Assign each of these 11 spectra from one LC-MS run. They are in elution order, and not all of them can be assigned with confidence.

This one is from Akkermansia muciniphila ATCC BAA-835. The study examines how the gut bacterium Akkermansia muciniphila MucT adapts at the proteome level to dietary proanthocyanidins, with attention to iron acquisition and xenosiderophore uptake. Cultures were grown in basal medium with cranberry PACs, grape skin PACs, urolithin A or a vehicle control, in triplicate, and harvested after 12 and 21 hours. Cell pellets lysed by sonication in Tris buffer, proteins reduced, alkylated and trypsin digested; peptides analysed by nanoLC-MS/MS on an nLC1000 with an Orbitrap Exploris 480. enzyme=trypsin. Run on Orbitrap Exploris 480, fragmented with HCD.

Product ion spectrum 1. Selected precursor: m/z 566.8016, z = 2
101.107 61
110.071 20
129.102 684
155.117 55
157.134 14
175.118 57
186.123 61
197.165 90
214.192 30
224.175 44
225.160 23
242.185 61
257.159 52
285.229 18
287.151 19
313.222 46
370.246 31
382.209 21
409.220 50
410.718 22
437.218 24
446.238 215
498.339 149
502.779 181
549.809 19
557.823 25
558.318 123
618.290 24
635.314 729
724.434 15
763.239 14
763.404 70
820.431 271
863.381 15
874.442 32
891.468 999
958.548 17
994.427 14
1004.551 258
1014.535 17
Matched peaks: nothing assigned
Match: not identified
Seems to contain ions of: KIAGKPEYAR/2 at m/z 566.83, with y1 175.118, b2 242.185, b3 313.222, b4 370.246, y3 409.220, b5 498.339, y5 635.314, b7 724.434, y6 763.404, y7 820.431, y8 891.468, y9 1004.551

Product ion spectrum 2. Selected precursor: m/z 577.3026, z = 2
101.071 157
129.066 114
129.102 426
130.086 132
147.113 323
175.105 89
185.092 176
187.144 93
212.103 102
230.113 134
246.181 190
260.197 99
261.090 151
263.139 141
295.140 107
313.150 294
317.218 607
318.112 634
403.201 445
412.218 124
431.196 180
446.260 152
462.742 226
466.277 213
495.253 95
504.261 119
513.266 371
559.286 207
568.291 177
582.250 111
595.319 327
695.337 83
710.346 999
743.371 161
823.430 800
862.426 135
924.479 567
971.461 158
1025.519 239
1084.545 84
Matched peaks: nothing assigned
Match: no peptide assigned

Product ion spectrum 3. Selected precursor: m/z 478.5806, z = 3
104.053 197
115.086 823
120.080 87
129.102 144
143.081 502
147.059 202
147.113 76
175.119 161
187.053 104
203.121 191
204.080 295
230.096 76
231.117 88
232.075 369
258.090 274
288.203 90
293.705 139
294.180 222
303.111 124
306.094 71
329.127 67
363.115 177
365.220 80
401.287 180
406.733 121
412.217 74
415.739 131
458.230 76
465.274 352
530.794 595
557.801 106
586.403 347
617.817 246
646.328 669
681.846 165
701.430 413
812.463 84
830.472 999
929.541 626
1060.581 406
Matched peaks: nothing assigned
Match: no reliable match

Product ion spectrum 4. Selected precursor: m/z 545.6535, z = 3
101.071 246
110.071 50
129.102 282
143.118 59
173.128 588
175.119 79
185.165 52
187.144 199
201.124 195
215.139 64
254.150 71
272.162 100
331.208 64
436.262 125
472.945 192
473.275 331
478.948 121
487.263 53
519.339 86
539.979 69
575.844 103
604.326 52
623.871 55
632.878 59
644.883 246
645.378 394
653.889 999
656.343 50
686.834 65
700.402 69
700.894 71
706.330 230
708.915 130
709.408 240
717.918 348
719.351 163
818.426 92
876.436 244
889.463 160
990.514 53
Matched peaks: nothing assigned
Match: no reliable match

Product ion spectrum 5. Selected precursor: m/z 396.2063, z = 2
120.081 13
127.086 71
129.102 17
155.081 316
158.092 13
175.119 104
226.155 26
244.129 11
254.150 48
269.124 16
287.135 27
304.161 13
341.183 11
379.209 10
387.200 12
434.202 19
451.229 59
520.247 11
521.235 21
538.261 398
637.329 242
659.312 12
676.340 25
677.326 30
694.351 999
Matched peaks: nothing assigned
Match: no peptide assigned

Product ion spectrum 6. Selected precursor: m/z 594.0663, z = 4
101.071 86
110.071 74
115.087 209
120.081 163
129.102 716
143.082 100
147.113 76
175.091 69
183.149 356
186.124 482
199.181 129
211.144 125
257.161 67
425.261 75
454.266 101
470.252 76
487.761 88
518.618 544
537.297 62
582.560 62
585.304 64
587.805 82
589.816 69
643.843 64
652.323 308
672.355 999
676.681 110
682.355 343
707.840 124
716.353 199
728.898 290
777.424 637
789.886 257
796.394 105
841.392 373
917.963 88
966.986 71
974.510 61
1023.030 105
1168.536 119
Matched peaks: nothing assigned
Match: not identified

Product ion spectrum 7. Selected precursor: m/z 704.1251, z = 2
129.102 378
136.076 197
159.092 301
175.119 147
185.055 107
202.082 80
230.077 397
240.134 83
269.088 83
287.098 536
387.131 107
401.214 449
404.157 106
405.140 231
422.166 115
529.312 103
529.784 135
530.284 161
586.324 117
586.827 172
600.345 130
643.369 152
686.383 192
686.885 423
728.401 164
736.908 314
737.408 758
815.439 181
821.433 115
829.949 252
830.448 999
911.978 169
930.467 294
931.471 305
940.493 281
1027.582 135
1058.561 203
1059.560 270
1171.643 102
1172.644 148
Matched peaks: nothing assigned
Match: unknown
Seems to contain ions of: DNGYWTSLLKDSQAKPER/3 at m/z 703.35, with y1 175.119, b2 230.077, b3 287.098, y3 401.214, y4 529.312, y5 600.345, y6 728.401, y7 815.439, y8 930.467, y9 1058.561, y10 1171.643

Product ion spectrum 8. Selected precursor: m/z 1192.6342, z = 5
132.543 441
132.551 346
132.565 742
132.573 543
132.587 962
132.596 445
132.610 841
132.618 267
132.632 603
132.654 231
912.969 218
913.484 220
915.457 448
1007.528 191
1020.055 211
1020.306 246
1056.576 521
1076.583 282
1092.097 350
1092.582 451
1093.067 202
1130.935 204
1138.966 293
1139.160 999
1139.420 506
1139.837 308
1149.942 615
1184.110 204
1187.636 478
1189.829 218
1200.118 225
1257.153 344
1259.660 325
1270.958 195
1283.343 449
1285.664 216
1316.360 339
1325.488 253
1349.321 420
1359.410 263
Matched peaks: nothing assigned
Match: no reliable match

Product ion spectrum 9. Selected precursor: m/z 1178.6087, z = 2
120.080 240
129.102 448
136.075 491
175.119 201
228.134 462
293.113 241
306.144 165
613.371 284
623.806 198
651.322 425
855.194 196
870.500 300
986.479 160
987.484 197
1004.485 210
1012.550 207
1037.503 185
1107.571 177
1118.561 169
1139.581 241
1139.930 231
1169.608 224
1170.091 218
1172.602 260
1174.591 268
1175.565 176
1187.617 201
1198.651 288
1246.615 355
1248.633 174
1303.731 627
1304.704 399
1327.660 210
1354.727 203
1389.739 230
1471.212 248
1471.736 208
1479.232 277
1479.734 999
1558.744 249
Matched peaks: nothing assigned
Match: unassigned

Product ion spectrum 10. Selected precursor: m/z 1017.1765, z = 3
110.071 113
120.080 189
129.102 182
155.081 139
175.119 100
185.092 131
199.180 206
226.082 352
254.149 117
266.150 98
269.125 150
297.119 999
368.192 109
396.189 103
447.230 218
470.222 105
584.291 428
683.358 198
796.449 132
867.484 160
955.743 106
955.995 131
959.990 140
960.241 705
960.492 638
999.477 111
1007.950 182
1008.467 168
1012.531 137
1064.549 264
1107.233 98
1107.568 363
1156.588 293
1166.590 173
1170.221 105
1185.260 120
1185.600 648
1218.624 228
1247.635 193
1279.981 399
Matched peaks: nothing assigned
Match: unidentified

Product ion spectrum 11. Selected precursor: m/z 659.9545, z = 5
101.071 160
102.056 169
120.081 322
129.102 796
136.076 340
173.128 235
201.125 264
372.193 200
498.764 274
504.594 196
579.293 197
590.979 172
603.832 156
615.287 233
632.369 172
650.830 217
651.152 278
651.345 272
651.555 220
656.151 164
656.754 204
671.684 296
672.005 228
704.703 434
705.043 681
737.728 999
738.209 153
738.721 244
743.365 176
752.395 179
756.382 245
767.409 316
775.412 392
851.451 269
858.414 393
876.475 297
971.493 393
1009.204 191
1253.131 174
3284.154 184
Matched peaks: nothing assigned
Match: none found